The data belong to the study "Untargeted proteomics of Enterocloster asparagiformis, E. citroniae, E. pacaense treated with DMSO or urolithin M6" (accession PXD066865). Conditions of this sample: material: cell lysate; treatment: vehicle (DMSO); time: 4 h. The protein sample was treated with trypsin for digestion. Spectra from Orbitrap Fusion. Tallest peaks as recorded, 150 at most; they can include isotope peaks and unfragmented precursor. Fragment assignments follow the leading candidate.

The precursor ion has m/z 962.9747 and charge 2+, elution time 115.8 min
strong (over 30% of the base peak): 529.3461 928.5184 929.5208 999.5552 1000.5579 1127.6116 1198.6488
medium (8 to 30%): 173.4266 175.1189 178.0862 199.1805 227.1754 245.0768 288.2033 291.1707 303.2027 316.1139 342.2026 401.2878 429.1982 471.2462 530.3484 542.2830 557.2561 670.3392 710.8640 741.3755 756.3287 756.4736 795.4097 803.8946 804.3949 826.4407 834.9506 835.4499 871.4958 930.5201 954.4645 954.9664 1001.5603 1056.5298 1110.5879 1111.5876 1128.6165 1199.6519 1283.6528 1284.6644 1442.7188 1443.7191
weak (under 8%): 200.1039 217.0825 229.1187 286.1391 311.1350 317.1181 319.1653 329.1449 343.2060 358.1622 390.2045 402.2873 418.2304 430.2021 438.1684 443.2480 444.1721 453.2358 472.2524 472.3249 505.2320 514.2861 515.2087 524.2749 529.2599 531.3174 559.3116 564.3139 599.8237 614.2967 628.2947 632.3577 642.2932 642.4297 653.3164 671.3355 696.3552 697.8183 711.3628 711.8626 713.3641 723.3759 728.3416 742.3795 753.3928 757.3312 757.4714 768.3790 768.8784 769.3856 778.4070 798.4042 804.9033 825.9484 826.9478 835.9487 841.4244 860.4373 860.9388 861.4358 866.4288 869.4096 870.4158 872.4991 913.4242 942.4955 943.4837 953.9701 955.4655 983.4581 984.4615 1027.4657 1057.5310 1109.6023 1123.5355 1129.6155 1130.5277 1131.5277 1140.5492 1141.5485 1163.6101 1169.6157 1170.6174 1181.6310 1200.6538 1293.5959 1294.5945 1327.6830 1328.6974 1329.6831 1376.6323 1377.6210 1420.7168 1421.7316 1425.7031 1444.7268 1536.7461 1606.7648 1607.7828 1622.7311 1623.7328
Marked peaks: 303.2027 is y3, 418.2304 is y4, 531.3174 is y5, 632.3577 is y6, 795.4097 is y7, 942.4955 is y8, 1056.5298 is y9, 1169.6157 is y10, 1283.6528 is y11, 1420.7168 is y12, 710.8640 is y12++, 768.3790 is y13++, 1606.7648 is y14, 803.8946 is y14++, 860.4373 is y15++, 319.1653 is b2, 390.2045 is b3, 505.2320 is b4, 642.2932 is b5, 756.3287 is b6, 869.4096 is b7, 983.4581 is b8, 1130.5277 is b9, 1293.5959 is b10, 697.8183 is b11++, 1622.7311 is b13, 514.2861 is y5-NH3, 778.4070 is y7-NH3, 557.2561 is b9-NH3++, 1376.6323 is b11-H2O, 178.0862 is a1, 291.1707 is a2, 614.2967 is a5, 841.4244 is a7, 955.4655 is a8, 953.9701 is p-H2O++, 954.4645 is p-NH3++, 286.1391 is int IDG, 711.3628 is y12++ iso1, 711.8626 is y12++ iso2, 757.3312 is b6 iso1, 768.8784 is y13++ iso1, 769.3856 is y13++ iso2, 804.3949 is y14++ iso1, 804.9033 is y14++ iso2, 860.9388 is y15++ iso1, 861.4358 is y15++ iso2, 870.4158 is b7 iso1, 954.9664 is p-NH3++ iso1, 984.4615 is b8 iso1, 1057.5310 is y9 iso1, 1131.5277 is b9 iso1, 1170.6174 is y10 iso1, 1284.6644 is y11 iso1, 1294.5945 is b10 iso1, 1421.7316 is y12 iso1, 1623.7328 is b13 iso1
Plausible peptides:
#1 (ac)-YIADHNINFYTIDGVK (moderate)
Measured neutral mass: 1923.935 Da